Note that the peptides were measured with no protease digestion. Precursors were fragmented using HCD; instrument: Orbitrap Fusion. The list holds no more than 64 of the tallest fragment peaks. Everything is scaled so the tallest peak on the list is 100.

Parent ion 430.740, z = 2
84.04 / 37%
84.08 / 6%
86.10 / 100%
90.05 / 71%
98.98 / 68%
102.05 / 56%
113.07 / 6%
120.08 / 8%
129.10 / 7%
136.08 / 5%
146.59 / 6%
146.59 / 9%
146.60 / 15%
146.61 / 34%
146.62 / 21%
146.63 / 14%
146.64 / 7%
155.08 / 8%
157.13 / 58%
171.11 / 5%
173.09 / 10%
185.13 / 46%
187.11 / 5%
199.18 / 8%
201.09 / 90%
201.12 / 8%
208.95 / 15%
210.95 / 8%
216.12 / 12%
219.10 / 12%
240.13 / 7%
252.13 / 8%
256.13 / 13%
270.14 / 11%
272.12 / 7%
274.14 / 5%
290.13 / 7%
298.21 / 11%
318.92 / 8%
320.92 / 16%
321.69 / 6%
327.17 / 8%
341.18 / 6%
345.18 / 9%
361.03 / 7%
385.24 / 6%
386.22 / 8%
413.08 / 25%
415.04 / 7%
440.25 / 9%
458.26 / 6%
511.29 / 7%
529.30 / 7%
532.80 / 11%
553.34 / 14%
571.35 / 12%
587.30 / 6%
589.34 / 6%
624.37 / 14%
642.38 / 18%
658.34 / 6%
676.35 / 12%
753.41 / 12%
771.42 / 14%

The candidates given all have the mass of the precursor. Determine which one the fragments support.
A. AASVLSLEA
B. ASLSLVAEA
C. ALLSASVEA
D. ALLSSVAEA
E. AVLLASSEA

The answer is D.

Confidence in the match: confident, 98%
Assignments:
84.04  imm E-18
86.10  imm L/I
90.05  y1
102.05  imm E
157.13  a2
171.11  VA internal
185.13  b2
187.11  SV internal
201.09  y2-18
201.12  LS internal
219.10  y2
256.13  SSV-18 internal
272.12  y3-18
274.14  SSV internal
290.13  y3
298.21  b3
345.18  SSVA internal
385.24  b4
553.34  b6-18
571.35  b6
624.37  b7-18
642.38  b7
658.34  y7-18
676.35  y7
753.41  b8-18
771.42  b8